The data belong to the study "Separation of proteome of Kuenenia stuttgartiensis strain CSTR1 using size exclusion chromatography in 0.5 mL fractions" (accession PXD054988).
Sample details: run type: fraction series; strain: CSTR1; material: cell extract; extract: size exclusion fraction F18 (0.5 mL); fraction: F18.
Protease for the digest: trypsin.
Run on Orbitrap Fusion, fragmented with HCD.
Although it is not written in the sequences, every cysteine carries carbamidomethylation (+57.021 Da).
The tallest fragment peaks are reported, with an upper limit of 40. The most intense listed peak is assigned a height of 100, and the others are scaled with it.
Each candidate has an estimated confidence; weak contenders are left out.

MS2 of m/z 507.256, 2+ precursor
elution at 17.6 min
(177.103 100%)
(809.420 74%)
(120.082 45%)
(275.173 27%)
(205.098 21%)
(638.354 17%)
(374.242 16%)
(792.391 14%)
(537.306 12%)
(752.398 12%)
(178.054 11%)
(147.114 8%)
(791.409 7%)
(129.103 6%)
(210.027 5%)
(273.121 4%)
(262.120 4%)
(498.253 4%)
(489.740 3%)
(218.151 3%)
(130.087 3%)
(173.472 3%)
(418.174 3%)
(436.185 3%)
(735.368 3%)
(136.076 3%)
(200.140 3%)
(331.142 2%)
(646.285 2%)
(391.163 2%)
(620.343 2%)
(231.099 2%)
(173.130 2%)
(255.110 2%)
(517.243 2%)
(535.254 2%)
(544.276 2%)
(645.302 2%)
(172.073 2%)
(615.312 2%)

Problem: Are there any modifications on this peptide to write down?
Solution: No modifications to list.

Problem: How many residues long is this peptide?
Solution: 10 amino acid residues.

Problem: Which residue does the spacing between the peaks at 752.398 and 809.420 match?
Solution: A gap of 57.022 fits glycine (G), residue mass 57.021.

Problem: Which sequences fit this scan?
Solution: {"GFGNTYVGAK": "99%"}

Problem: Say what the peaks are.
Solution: 120.08: immonium F, 129.10: y1-H2O, 130.09: y1-NH3, 136.08: immonium Y, 147.11: y1, 172.07: internal GN, 177.10: a2, 200.14: y2-H2O, 205.10: b2, 218.15: y2, 255.11: internal GNT-H2O, 262.12: b3, 273.12: internal GNT, 275.17: y3, 374.24: y4, 436.19: internal GNTY, 498.25: prec-H2O++, 537.31: y5, 620.34: y6-H2O, 638.35: y6, 735.37: y7-NH3, 752.40: y7, 791.41: y8-H2O, 792.39: y8-NH3, 809.42: y8

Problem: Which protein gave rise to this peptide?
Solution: 3-oxoacyl-(Acyl-carrier-protein) synthase, KASII (fabB, Q1Q0M9, Kuenenia stuttgartiensis), residues 257 to 266.

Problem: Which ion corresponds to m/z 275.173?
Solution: The ion y3 gives the peak at m/z 275.173; it corresponds to the last 3 residues (GAK), charge 1+.